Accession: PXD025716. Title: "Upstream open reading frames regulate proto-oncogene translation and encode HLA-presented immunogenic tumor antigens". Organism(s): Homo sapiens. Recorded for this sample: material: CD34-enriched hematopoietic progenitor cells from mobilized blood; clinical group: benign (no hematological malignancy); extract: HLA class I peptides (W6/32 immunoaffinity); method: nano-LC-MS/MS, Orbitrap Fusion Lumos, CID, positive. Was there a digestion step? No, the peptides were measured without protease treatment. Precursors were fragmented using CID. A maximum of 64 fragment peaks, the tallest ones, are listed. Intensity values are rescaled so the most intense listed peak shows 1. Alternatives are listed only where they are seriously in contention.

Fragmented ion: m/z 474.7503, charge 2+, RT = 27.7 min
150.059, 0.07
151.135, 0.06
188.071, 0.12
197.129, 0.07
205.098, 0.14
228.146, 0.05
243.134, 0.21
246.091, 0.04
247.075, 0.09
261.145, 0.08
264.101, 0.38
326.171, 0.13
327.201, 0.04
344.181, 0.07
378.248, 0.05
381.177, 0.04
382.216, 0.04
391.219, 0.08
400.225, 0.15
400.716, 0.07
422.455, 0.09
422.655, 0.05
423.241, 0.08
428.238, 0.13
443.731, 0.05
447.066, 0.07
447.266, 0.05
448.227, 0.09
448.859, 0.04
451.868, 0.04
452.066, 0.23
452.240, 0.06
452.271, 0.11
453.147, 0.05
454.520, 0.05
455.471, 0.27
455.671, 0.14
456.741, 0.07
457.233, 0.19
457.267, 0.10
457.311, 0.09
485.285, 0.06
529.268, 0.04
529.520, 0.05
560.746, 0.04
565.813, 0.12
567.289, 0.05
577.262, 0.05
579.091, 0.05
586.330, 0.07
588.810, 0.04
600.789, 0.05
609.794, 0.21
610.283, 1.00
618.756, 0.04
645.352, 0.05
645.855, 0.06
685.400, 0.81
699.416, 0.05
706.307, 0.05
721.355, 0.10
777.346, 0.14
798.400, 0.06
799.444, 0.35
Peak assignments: 150.059 [y1 +M], 264.101 [y2 +N], 721.355 [y7], 228.146 [b2 +AR], 485.285 [b5 +IGS], 586.330 [b6 +T], 685.400 [b7 +V], 799.444 [b8 +N], 400.225 [b8++], 246.091 [y2-H2O], 247.075 [y2-NH3], 391.219 [b8-H2O++]
Best hit: ARIGSTVNM, probability 99%
Mods: none
Molecular formula: C38H69N13O13S
Theoretical neutral mass: 947.4859 Da
Mass error: +0.2 ppm
Intensity explained: 30%
Backbone bonds with an ion: 5 of 8
Source protein: Lysosomal dipeptide transporter MFSD1 (MFSD1, Q9H3U5)
Precursor neutral mass: 947.486 Da
Probable second peptide in the scan: GLAEDSPKM (2+), giving 577.262 [y5], 706.307 [y6], 777.346 [y7], 798.400 [b8]